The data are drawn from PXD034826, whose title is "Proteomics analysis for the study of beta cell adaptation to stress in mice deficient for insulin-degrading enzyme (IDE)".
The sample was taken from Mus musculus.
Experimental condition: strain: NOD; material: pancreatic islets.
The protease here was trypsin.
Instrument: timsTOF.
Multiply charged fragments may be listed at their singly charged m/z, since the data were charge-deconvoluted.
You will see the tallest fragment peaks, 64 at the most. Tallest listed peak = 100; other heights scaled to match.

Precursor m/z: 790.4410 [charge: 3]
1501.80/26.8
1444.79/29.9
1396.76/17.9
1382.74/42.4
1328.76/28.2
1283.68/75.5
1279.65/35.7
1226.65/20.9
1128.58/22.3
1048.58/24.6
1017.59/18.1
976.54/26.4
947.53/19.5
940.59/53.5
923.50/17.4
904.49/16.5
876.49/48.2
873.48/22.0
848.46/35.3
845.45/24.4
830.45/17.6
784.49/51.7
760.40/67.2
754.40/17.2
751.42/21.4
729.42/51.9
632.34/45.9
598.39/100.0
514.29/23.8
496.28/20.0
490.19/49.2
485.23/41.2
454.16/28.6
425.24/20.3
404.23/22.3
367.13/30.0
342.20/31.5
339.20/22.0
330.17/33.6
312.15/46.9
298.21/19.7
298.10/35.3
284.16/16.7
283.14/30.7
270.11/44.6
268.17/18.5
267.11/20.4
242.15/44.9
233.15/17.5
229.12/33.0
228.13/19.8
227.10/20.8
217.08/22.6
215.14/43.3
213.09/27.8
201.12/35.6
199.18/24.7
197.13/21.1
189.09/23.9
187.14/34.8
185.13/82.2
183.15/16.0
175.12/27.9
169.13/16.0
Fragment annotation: 485.23 (y4); 848.46 (y7 +HLI); 947.53 (y8 +V); 1048.58 (y9 +T); 1444.79 (y13); 1501.80 (y14 +G); 751.42 (y14^2+); 185.13 (b2 +AL); 298.21 (b3 +L); 514.29 (b5 +DT); 201.12 (y2-H2O); 330.17 (y3-H2O); 830.45 (y7-H2O); 496.28 (b5-H2O); 268.17 (LGP internal); 270.11 (GPD internal); 342.20 (LLD internal)
Hits:
1) ALLDTLQLGPDALTVHLIHEVT [fairly confident]
Elemental formula: C107H177N27O33
Error: +0.4 ppm
Intensity explained: 26%
Cleavages seen: 9 of 21
Precursor neutral mass: 2368.301 Da
Order not fixed by the main ion series: A1-L2, D4-T5, L6-L8, P10-L13, H16-I18, H19-T22